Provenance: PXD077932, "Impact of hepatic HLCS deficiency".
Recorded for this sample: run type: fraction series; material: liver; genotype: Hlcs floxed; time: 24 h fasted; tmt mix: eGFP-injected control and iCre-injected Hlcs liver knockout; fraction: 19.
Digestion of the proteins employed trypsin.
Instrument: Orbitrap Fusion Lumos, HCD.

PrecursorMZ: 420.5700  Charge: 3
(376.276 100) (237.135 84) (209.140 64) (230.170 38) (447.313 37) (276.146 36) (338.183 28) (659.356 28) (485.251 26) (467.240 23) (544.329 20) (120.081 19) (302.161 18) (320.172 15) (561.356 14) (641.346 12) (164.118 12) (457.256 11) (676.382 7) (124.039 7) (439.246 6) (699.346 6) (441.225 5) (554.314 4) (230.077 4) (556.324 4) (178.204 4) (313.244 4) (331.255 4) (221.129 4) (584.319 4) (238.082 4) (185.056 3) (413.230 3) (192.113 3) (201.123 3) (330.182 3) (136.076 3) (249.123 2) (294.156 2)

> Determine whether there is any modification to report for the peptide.
Yes, a TMT 6/10/11-plex tag on K9.

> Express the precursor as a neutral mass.
(m/z − 1.00728) × 3 = 1258.688 Da.

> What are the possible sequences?
HVTFVDNAK(tmt), confident

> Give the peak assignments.
376.28 y1+
447.31 y2+
561.36 y3+
676.38 y4+
237.14 b2+
338.18 b3+
485.25 b4+
584.32 b5+
699.35 b6+
544.33 y3-NH3+
659.36 y4-NH3+
330.18 y4-NH3++
320.17 b3-H2O+
467.24 b4-H2O+
209.14 a2+
457.26 a4+
556.32 a5+
201.12 internal VT
221.13 internal TF-CO
230.08 internal DN
249.12 internal TF
120.08 immonium F
230.17 tag ion

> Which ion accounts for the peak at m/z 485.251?
The peak at m/z 485.251 comes from b4+, that is, the first 4 residues (HVTF), charge 1+.

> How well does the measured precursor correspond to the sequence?
The mass error is +0.7 ppm, as the calculated m/z is 420.5697.